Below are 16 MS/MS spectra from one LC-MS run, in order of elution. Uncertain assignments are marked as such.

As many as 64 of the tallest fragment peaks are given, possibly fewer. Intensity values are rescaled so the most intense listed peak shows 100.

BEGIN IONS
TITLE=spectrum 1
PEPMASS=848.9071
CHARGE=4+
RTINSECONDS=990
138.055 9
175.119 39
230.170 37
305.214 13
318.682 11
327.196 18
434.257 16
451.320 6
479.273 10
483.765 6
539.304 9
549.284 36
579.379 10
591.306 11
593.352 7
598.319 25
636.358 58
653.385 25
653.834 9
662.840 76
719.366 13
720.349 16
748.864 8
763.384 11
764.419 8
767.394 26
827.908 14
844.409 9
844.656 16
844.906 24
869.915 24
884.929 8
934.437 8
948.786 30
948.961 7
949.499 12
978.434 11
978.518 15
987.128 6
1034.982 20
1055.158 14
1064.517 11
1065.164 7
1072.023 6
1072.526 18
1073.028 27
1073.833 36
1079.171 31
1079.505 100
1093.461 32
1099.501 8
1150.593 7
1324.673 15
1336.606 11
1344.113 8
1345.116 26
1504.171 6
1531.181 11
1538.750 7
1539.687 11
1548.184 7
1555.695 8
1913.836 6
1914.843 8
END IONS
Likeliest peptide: [TMTpro]-EDGNEEDK[TMTpro]ENQGDETQGQQPPQRR - 0.99
Elemental formula: C124[13C]14H220N40[15N]4O55
Peak assignments:
- 175.12: y1
- 305.21: tag ion
- 318.68: y5-NH3 2+
- 327.20: y5 2+
- 434.26: b1
- 479.27: int(PPQR)
- 483.77: y8 2+
- 539.30: y4-NH3
- 549.28: b2
- 598.32: y10 2+
- 636.36: y5-NH3
- 653.39: y5
- 653.83: y11-H2O 2+
- 662.84: y11 2+
- 720.35: b4
- 748.86: y13 2+
- 763.38: b8 2+
- 764.42: y6-NH3
- 767.39: y17 3+
- 827.91: b9 2+
- 844.41: precursor-H2O 4+
- 844.66: precursor-NH3 4+
- 844.91: precursor-NH3 4+ isotope
- 869.92: y15 2+
- 884.93: b10 2+
- 934.44: y16 2+
- 948.79: y22 3+
- 948.96: b11 2+
- 949.50: y8-NH3
- 978.43: b6
- 987.13: y23 3+
- 1034.98: b13 2+
- 1093.46: b7
- 1099.50: b14 2+
- 1150.59: y17 2+
- 1324.67: y11

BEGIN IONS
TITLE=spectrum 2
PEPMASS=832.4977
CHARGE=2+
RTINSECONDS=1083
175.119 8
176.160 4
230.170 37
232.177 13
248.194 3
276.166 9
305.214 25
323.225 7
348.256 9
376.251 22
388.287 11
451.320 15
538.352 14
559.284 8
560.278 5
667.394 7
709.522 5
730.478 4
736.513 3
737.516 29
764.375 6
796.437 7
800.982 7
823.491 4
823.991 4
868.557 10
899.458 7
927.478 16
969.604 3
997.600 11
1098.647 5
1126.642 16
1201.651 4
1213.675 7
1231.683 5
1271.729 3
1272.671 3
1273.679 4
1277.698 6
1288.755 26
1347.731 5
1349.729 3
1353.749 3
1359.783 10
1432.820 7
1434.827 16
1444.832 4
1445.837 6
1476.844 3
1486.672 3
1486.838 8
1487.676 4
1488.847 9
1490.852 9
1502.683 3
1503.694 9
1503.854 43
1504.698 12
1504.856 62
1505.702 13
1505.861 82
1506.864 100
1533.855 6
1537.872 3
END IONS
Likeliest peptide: [TMTpro]-APTVK[TMTpro]PGETR - 0.90
Elemental formula: C61[13C]14H128N16[15N]4O21
Peak assignments:
- 175.12: y1
- 276.17: y2
- 305.21: tag ion
- 348.26: a1
- 376.25: b1
- 559.28: y5
- 823.49: precursor-H2O 2+
- 823.99: precursor-NH3 2+
- 1271.73: y9-NH3
- 1288.76: y9

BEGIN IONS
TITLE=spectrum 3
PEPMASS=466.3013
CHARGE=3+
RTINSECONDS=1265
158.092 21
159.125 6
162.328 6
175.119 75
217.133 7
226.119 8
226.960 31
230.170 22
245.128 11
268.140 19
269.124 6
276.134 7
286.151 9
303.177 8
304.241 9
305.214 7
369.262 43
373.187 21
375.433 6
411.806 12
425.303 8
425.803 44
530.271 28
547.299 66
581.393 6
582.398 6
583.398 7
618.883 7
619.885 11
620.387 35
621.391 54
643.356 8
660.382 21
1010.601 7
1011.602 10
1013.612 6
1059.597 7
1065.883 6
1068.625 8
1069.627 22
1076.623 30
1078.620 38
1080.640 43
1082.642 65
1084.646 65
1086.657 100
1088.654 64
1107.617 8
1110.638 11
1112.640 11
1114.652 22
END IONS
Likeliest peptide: [TMTpro]-K[TMTpro]IAAMVR - 0.80 or something unlisted - 0.20
Peak assignments:
- 158.09: y1-NH3
- 175.12: y1
- 305.21: tag ion
- 369.26: b1 2+
- 425.80: b2 2+
- 530.27: y5-NH3
- 547.30: y5
- 643.36: y6-NH3
- 660.38: y6

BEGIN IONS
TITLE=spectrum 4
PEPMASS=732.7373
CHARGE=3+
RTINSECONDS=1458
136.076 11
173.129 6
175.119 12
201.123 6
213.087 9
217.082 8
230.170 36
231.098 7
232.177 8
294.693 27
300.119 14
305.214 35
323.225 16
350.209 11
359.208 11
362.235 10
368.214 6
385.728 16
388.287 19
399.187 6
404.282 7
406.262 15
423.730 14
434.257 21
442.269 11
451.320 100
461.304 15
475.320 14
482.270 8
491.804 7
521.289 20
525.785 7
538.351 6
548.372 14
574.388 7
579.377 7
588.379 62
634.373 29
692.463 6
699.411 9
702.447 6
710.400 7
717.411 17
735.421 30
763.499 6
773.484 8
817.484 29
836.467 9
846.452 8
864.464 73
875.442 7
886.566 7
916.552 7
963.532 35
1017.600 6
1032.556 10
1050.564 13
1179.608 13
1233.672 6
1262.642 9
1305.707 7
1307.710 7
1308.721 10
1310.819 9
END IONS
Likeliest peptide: [TMTpro]-ESLTEVSETVTQHK[TMTpro] - 0.99
Elemental formula: C82[13C]14H160N20[15N]4O33
Peak assignments:
- 173.13: int(SL-CO)
- 201.12: int(SL)
- 213.09: int(TE-H2O)
- 217.08: int(SE)
- 231.10: int(TE)
- 294.69: y2 2+
- 305.21: tag ion
- 350.21: y3-NH3 2+
- 406.26: a1
- 434.26: b1
- 451.32: y1
- 521.29: b2
- 588.38: y2
- 634.37: b3
- 699.41: y3-NH3
- 717.41: b4-H2O
- 735.42: b4
- 817.48: y4
- 836.47: a5
- 846.45: b5-H2O
- 864.46: b5
- 916.55: y5
- 963.53: b6
- 1017.60: y6
- 1032.56: b7-H2O
- 1050.56: b7
- 1179.61: b8
- 1233.67: y8
- 1262.64: b9-H2O

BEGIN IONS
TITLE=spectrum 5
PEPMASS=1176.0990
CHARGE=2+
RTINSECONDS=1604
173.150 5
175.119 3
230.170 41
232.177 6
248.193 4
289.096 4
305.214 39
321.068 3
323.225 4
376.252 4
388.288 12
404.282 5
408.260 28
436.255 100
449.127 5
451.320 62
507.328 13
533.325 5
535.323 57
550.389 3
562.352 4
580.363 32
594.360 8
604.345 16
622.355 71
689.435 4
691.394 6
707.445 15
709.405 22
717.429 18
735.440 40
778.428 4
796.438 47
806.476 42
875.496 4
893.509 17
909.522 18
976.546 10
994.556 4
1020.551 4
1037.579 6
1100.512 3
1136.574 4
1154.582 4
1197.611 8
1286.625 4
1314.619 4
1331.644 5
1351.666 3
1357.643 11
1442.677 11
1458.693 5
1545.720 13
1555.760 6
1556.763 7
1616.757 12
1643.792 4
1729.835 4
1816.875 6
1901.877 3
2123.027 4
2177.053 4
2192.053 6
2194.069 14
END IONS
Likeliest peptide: [TMTpro]-MVSIASTC[Carbamidomethyl]C[Carbamidomethyl]QLSEEK[TMTpro] - 0.99
Elemental formula: C85[13C]14H169N21[15N]4O33S3
Peak assignments:
- 289.10: int(C[Carbamidomethyl]Q)
- 305.21: tag ion
- 321.07: int(C[Carbamidomethyl]C[Carbamidomethyl])
- 408.26: a1
- 436.26: b1
- 449.13: int(C[Carbamidomethyl]C[Carbamidomethyl]Q)
- 451.32: y1
- 507.33: a2
- 535.32: b2
- 562.35: y2-H2O
- 580.36: y2
- 594.36: a3
- 604.35: b3-H2O
- 622.36: b3
- 691.39: y3-H2O
- 707.45: a4
- 709.41: y3
- 717.43: b4-H2O
- 735.44: b4
- 778.43: y4-H2O
- 796.44: y4
- 806.48: b5
- 875.50: b6-H2O
- 893.51: b6
- 909.52: y5
- 976.55: b7-H2O
- 994.56: b7
- 1020.55: y6-NH3
- 1037.58: y6
- 1136.57: b8-H2O
- 1154.58: b8
- 1197.61: y7
- 1286.63: a9
- 1314.62: b9
- 1357.64: y8
- 1442.68: b10
- 1458.69: y9
- 1545.72: y10
- 1555.76: b11
- 1556.76: b11 isotope
- 1616.76: y11
- 1729.84: y12
- 1816.88: y13

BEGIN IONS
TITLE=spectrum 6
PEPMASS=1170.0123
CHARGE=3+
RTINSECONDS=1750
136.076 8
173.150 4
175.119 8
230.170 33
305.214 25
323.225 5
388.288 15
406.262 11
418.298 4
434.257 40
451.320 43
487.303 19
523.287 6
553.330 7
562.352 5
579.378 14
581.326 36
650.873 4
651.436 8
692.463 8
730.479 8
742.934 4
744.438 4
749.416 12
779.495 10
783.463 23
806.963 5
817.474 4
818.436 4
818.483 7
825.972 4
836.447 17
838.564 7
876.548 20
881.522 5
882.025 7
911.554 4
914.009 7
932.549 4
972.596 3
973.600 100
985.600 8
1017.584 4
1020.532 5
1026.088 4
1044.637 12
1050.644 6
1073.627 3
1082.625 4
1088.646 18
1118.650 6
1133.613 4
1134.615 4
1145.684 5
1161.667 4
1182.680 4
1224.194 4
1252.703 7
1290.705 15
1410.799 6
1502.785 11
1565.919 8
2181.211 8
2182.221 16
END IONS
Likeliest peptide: [TMTpro]-EFPASPSIK[TMTpro]PVTTSLAQTAPPSLQK[TMTpro] - 0.99
Elemental formula: C141[13C]21H266N32[15N]6O46
Peak assignments:
- 305.21: tag ion
- 406.26: a1
- 434.26: b1
- 451.32: y1
- 487.30: y6 2+
- 523.29: int(PPSLQ)
- 553.33: a2
- 562.35: y2-NH3
- 579.38: y2
- 581.33: b2
- 692.46: y3
- 730.48: int(PSIK[TMTpro])
- 749.42: b4
- 779.50: y4
- 783.46: b9 2+
- 818.44: b5-H2O
- 836.45: b5
- 876.55: y5
- 881.52: b11 2+
- 882.03: b11 2+ isotope
- 973.60: y6
- 1020.53: b7
- 1026.09: b14 2+
- 1044.64: y7
- 1073.63: b15-H2O 2+
- 1082.63: b15 2+
- 1133.61: b8
- 1134.62: b8 isotope
- 1145.68: y8
- 1224.19: b18-NH3 2+
- 1565.92: b9

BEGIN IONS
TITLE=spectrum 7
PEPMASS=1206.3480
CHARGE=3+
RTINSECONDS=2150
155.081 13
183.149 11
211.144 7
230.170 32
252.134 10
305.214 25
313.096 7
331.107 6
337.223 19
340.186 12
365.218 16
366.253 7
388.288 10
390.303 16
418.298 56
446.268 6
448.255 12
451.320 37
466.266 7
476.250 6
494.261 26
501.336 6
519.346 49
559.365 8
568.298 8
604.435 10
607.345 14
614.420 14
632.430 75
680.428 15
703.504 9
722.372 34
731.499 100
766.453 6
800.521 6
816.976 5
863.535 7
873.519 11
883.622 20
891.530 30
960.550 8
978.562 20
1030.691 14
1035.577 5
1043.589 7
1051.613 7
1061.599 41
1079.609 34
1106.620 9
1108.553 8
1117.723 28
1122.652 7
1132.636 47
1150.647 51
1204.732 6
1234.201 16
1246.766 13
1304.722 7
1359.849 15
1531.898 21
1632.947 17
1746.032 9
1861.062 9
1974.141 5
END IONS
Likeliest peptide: [TMTpro]-LTLVC[Carbamidomethyl]STAPGPLELDLTGDLESFK[TMTpro]K[TMTpro] - 0.99
Elemental formula: C144[13C]21H273N31[15N]6O49S
Peak assignments:
- 155.08: int(PG)
- 183.15: int(PL-CO)
- 211.14: int(PL)
- 252.13: int(PGP)
- 305.21: tag ion
- 340.19: int(PLE)
- 365.22: int(PGPL)
- 390.30: a1
- 418.30: b1
- 451.32: y1
- 494.26: int(PGPLE)
- 501.34: b2-H2O
- 519.35: b2
- 559.37: y4 2+
- 568.30: int(PLELD)
- 604.44: a3
- 607.35: int(PGPLEL)
- 614.42: b3-H2O
- 632.43: b3
- 680.43: y6 2+
- 703.50: a4
- 731.50: b4
- 766.45: y8 2+
- 816.98: y9 2+
- 863.54: a5
- 873.52: y10 2+
- 883.62: y2
- 891.53: b5
- 960.55: b6-H2O
- 978.56: b6
- 1030.69: y3
- 1043.59: y13-NH3 2+
- 1051.61: a7
- 1061.60: b7-H2O
- 1079.61: b7
- 1117.72: y4
- 1122.65: a8
- 1132.64: b8-H2O
- 1150.65: b8
- 1234.20: y17 2+
- 1246.77: y5
- 1304.72: b10
- 1359.85: y6
- 1531.90: y8
- 1632.95: y9
- 1746.03: y10
- 1861.06: y11
- 1974.14: y12

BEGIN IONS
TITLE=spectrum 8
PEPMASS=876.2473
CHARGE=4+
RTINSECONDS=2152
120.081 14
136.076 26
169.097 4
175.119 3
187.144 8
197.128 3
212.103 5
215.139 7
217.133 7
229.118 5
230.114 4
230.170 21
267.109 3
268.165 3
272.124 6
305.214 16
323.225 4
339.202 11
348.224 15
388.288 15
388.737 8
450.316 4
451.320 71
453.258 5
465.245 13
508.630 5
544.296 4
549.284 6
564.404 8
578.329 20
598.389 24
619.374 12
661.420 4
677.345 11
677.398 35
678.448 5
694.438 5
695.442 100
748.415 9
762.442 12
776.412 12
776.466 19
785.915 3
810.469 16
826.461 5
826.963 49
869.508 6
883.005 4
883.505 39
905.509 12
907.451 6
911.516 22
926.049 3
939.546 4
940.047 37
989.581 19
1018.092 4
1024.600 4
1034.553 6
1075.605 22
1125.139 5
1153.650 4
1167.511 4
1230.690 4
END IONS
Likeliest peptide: [TMTpro]-C[Carbamidomethyl]IVVEEGK[TMTpro]EILVGDVGATITDPFK[TMTpro] - 0.99
Elemental formula: C139[13C]21H264N30[15N]6O47S
Peak assignments:
- 120.08: imm. F
- 187.14: int(TI-CO)
- 197.13: int(TI-H2O)
- 212.10: int(GAT-H2O)
- 215.14: int(TI)
- 229.12: int(VE)
- 230.11: int(GAT)
- 272.12: int(VGD)
- 305.21: tag ion
- 348.22: y3 2+
- 451.32: y1
- 465.25: b1
- 578.33: b2
- 598.39: y2
- 619.37: int(EGK[TMTpro])
- 677.40: b3
- 695.44: y3
- 748.42: int(EEGK[TMTpro])
- 762.44: b8 2+
- 776.47: b4
- 810.47: y4
- 826.96: b9 2+
- 883.51: b10 2+
- 905.51: b5
- 911.52: y5
- 940.05: b11 2+
- 989.58: b12 2+
- 1018.09: b13 2+
- 1024.60: y6
- 1034.55: b6
- 1075.61: b14 2+
- 1125.14: b15 2+
- 1153.65: b16 2+
- 1230.69: b18-H2O 2+

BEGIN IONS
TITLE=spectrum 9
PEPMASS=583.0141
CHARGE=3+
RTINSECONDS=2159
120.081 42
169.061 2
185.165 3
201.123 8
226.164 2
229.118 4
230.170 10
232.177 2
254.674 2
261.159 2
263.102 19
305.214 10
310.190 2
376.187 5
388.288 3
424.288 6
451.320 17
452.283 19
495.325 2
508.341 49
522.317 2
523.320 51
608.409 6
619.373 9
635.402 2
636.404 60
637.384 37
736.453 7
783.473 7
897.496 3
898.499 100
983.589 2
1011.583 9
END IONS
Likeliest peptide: [TMTpro]-FALFDLVEGK[TMTpro] - 0.99
Elemental formula: C71[13C]14H133N13[15N]4O21
Peak assignments:
- 120.08: imm. F
- 201.12: int(DL-CO)
- 226.16: y1 2+
- 229.12: int(DL)
- 254.67: y2 2+
- 261.16: int(LF)
- 263.10: int(FD)
- 305.21: tag ion
- 310.19: y3-H2O 2+
- 376.19: int(LFD)
- 424.29: a1
- 451.32: y1
- 452.28: b1
- 495.33: a2
- 508.34: y2
- 523.32: b2
- 608.41: a3
- 619.37: y3-H2O
- 636.40: b3
- 637.38: y3
- 736.45: y4
- 783.47: b4
- 898.50: b5
- 983.59: a6
- 1011.58: b6

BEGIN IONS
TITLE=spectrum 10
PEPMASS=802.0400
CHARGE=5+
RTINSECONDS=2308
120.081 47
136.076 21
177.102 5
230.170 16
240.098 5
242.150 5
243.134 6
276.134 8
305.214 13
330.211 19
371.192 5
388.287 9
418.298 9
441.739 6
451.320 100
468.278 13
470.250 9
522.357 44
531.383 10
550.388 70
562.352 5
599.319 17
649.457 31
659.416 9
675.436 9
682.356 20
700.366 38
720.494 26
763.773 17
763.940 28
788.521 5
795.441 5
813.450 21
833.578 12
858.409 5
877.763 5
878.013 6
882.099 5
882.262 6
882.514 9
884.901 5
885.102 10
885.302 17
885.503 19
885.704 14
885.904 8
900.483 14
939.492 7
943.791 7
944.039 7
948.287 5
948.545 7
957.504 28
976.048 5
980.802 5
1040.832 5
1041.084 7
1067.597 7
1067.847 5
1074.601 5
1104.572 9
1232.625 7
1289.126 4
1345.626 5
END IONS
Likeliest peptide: [TMTpro]-YMTISGFQIEETIDRETSGNLEQLLLAVVK[TMTpro] - 0.90
Elemental formula: C166[13C]14H295N39[15N]4O56S
Peak assignments:
- 120.08: imm. F
- 136.08: imm. Y
- 242.15: int(QI)
- 243.13: int(IE)
- 276.13: int(FQ)
- 305.21: tag ion
- 371.19: int(QIE)
- 451.32: y1
- 468.28: b1
- 550.39: y2
- 599.32: b2
- 649.46: y3
- 682.36: b3-H2O
- 700.37: b3
- 720.49: y4
- 795.44: b4-H2O
- 813.45: b4
- 833.58: y5
- 900.48: b5
- 939.49: b6-H2O
- 957.50: b6
- 1104.57: b7
- 1232.63: b8
- 1289.13: b20 2+

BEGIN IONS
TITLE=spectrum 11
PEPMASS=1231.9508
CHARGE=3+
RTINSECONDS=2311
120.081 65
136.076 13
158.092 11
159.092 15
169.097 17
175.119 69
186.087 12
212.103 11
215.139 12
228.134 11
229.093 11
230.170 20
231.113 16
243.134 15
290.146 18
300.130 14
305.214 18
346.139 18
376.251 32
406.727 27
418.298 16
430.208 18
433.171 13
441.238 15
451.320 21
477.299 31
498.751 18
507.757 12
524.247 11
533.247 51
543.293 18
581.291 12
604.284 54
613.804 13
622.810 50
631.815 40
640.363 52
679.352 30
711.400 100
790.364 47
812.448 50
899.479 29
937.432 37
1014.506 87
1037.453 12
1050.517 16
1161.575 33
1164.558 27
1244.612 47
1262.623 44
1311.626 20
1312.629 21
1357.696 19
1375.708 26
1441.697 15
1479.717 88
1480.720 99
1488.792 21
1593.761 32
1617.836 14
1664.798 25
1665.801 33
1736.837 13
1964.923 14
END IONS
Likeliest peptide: [TMTpro]-ATYATSDFTLLELNNAANPAFNLFWAGWDR - 0.99
Elemental formula: C165[13C]7H246N40[15N]2O49
Peak assignments:
- 120.08: imm. F
- 136.08: imm. Y
- 158.09: y1-NH3
- 159.09: imm. W
- 169.10: int(PA)
- 175.12: y1
- 186.09: int(NA)
- 212.10: int(NP)
- 215.14: int(TL)
- 228.13: int(LN)
- 229.09: int(NN)
- 243.13: int(LE)
- 290.15: y2
- 300.13: int(NNA)
- 305.21: tag ion
- 376.25: b1
- 430.21: int(NPAF)
- 477.30: b2
- 533.25: y4
- 543.29: int(PAFNL)
- 604.28: y5
- 640.36: b3
- 711.40: b4
- 790.36: y6
- 812.45: b5
- 899.48: b6
- 937.43: y7
- 1014.51: b7
- 1050.52: y8
- 1161.58: b8
- 1164.56: y9
- 1244.61: b9-H2O
- 1262.62: b9
- 1311.63: y10
- 1312.63: y10 isotope
- 1357.70: b10-H2O
- 1375.71: b10
- 1441.70: y25 2+
- 1479.72: y12
- 1480.72: y12 isotope
- 1488.79: b11
- 1593.76: y13
- 1617.84: b12
- 1664.80: y14
- 1665.80: y14 isotope

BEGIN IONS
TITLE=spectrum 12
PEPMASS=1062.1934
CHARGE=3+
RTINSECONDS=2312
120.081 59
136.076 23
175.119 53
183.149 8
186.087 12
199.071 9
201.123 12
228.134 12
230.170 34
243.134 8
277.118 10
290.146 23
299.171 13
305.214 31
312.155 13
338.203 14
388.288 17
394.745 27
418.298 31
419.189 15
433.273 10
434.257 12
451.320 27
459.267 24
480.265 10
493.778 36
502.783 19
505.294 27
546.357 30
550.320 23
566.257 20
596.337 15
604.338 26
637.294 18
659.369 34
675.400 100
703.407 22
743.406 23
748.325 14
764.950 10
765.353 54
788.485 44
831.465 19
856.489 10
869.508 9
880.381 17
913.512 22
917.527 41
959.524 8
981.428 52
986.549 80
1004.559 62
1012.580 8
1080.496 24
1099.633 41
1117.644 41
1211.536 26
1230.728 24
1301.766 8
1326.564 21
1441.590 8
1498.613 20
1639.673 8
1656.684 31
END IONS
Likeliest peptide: [TMTpro]-LQELESLIANLGTGDDMVTDQAFEDR - 0.99
Elemental formula: C129[13C]7H219N33[15N]2O50S
Peak assignments:
- 120.08: imm. F
- 175.12: y1
- 186.09: int(AN)
- 201.12: int(SL)
- 228.13: int(NL)
- 243.13: int(EL)
- 277.12: int(FE)
- 290.15: y2
- 299.17: int(IAN)
- 305.21: tag ion
- 418.30: b1
- 419.19: y3
- 546.36: b2
- 566.26: y4
- 637.29: y5
- 675.40: b3
- 748.33: y6-NH3
- 765.35: y6
- 788.49: b4
- 880.38: y7
- 917.53: b5
- 981.43: y8
- 986.55: b6-H2O
- 1004.56: b6
- 1080.50: y9
- 1099.63: b7-H2O
- 1117.64: b7
- 1211.54: y10
- 1230.73: b8
- 1301.77: b9
- 1326.56: y11
- 1441.59: y12
- 1498.61: y13
- 1656.68: y15

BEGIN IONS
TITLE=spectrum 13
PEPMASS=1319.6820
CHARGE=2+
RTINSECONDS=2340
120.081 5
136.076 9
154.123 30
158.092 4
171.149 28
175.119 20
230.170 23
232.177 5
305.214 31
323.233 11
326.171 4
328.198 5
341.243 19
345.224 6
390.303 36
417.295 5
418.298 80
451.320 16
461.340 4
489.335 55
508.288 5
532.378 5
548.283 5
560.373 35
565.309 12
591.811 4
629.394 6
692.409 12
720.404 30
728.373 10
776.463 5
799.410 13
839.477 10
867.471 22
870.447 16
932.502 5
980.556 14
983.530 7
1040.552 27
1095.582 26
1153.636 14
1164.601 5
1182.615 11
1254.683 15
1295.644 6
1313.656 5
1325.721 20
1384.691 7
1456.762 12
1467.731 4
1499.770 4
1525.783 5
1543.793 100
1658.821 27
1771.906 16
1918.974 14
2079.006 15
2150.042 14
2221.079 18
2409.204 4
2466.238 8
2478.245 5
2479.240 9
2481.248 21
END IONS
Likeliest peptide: [TMTpro]-LAAC[Carbamidomethyl]FLDSMATLGLAAYGYGIR - 0.99
Elemental formula: C113[13C]7H189N27[15N]2O33S2
Peak assignments:
- 120.08: imm. F
- 136.08: imm. Y
- 158.09: y1-NH3
- 175.12: y1
- 305.21: tag ion
- 328.20: y3-NH3
- 345.22: y3
- 390.30: a1
- 418.30: b1
- 461.34: a2
- 489.34: b2
- 508.29: y4
- 532.38: a3
- 548.28: y5-NH3
- 560.37: b3
- 565.31: y5
- 692.41: a4
- 720.40: b4
- 728.37: y6
- 799.41: y7
- 839.48: a5
- 867.47: b5
- 870.45: y8
- 980.56: b6
- 983.53: y9
- 1040.55: y10
- 1095.58: b7
- 1153.64: y11
- 1164.60: b8-H2O
- 1182.62: b8
- 1254.68: y12
- 1295.64: b9-H2O
- 1313.66: b9
- 1325.72: y13
- 1384.69: b10
- 1456.76: y14
- 1467.73: b11-H2O
- 1525.78: y15-H2O
- 1543.79: y15
- 1658.82: y16
- 1771.91: y17
- 1918.97: y18
- 2079.01: y19
- 2150.04: y20
- 2221.08: y21

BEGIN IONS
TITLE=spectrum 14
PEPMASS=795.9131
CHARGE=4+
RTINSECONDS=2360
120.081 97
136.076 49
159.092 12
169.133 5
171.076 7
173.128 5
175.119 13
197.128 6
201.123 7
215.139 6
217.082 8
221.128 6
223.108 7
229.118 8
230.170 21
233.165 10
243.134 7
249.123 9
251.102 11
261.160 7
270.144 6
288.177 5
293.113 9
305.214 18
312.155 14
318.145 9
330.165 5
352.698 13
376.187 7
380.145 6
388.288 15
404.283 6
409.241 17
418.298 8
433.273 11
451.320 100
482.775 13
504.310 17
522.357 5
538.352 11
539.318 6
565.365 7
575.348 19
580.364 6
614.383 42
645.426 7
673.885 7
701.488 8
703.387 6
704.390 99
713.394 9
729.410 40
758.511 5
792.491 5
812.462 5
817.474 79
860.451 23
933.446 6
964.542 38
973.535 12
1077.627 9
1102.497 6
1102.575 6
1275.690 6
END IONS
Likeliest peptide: [TMTpro]-QAAELFLDTVSTFTSYELMDYK[TMTpro] - 0.99
Elemental formula: C133[13C]14H224N26[15N]4O45S
Peak assignments:
- 120.08: imm. F
- 136.08: imm. Y
- 173.13: int(TV-CO)
- 201.12: int(TV)
- 215.14: int(EL-CO)
- 217.08: int(DT)
- 221.13: int(TF-CO)
- 223.11: int(SY-CO)
- 229.12: int(LD)
- 233.17: int(LF-CO)
- 243.13: int(EL)
- 249.12: int(TF)
- 251.10: int(SY)
- 261.16: int(LF)
- 293.11: int(YE)
- 305.21: tag ion
- 312.16: int(LDT-H2O)
- 330.17: int(LDT)
- 376.19: int(FLD)
- 380.15: int(SYE)
- 433.27: b1
- 451.32: y1
- 504.31: b2
- 575.35: b3
- 614.38: y2
- 704.39: b4
- 729.41: y3
- 817.47: b5
- 860.45: y4
- 964.54: b6
- 973.54: y5
- 1077.63: b7
- 1102.58: y6
- 1275.69: b9-H2O

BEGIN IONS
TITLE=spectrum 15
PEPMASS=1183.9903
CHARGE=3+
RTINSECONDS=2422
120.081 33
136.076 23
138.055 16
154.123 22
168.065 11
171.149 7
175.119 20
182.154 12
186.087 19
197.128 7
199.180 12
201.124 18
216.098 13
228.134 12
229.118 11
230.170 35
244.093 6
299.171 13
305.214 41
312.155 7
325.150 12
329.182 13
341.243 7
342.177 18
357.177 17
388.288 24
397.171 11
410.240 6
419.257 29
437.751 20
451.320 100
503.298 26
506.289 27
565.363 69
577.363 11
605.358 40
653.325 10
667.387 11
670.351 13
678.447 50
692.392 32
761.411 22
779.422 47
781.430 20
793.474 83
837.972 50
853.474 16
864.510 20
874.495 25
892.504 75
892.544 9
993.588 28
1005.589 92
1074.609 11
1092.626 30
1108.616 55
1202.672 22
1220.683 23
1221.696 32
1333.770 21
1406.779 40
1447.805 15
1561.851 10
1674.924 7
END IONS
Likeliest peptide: [TMTpro]-NSVSSLLSQLNNLLDQLGQLDTVDLNK[TMTpro] - 0.99
Elemental formula: C141[13C]14H263N37[15N]4O52
Peak assignments:
- 186.09: int(GQ)
- 201.12: int(SL)
- 216.10: int(SQ)
- 228.13: int(LN)
- 229.12: int(LD)
- 244.09: int(DQ)
- 299.17: int(QLG)
- 305.21: tag ion
- 329.18: int(LSQ)
- 342.18: int(LNN)
- 357.18: int(LDQ)
- 419.26: b1
- 451.32: y1
- 506.29: b2
- 565.36: y2
- 577.36: a3
- 605.36: b3
- 678.45: y3
- 692.39: b4
- 761.41: b5-H2O
- 779.42: b5
- 793.47: y4
- 864.51: a6
- 874.50: b6-H2O
- 892.50: b6
- 892.54: y5
- 993.59: y6
- 1005.59: b7
- 1074.61: b8-H2O
- 1092.63: b8
- 1108.62: y7
- 1202.67: b9-H2O
- 1220.68: b9
- 1221.70: y8
- 1333.77: b10
- 1406.78: y10
- 1447.81: b11
- 1561.85: b12
- 1674.92: b13

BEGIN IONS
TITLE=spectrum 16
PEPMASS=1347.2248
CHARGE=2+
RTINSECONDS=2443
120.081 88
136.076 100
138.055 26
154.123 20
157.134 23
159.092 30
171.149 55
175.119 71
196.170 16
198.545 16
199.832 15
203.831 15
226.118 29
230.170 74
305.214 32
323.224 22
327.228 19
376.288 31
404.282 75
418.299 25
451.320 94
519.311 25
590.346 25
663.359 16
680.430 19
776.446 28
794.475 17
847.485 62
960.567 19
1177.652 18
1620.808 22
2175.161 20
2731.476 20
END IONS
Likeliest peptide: [TMTpro]-VDASVALLC[Carbamidomethyl]DIQNTIINNLFR - 0.90
Elemental formula: C112[13C]7H198N30[15N]2O36S
Peak assignments:
- 120.08: imm. F
- 175.12: y1
- 305.21: tag ion
- 376.29: a1
- 404.28: b1
- 519.31: b2
- 590.35: b3
- 663.36: y5
- 776.45: b5
- 847.49: b6
- 960.57: b7
- 1620.81: y13
- 2175.16: y19

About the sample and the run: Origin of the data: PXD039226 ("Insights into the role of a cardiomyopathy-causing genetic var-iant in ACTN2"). Organism(s): Mus musculus. The sample: strain: C57BL/6J; material: embryonic heart ventricle; time: embryonic day 15.5; multiplexed genotypes: wild type and homozygous Actn2 p.Met228Thr (6 each). The peptides result from digestion with trypsin. The mass spectrometer used for acquisition was Q Exactive HF.